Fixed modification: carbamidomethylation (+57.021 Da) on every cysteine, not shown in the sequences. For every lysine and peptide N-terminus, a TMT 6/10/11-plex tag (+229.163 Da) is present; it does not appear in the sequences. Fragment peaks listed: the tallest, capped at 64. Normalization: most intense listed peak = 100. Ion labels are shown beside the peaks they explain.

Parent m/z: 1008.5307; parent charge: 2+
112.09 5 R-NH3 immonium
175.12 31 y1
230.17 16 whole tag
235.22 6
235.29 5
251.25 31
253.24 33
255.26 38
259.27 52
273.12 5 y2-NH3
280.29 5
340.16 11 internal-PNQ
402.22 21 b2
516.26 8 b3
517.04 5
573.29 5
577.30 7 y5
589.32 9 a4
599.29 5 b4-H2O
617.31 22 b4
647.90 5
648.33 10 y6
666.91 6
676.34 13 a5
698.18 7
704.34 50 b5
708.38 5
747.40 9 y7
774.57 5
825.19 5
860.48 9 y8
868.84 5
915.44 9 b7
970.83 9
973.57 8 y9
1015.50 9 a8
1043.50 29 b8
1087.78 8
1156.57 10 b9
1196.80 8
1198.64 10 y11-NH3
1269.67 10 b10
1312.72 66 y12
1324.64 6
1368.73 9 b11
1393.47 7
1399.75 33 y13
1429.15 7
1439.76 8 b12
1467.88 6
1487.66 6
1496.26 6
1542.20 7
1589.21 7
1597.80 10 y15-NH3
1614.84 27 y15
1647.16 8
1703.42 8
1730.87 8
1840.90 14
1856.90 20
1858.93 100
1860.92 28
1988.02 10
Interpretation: GDNTSPNQLLVAVTSDR (0.99)
Modifications: only the fixed ones
Elemental formula: C81[13C]4H143N24[15N]O31
Calculated mass: 2015.0486 Da
Explained intensity: 49%
Backbone bonds with an ion: 11 of 16

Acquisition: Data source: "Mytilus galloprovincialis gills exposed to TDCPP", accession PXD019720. This one is from Mytilus galloprovincialis. Experimental condition: run type: fraction series; material: gills; mixed conditions: control, solvent control (acetone) and TDCPP 10 µg/L at 7 and 28 days; extract: high pH reversed-phase peptide fraction; fraction: fraction 4. Cleavage enzyme: trypsin. Analysis was carried out on LTQ Orbitrap Elite.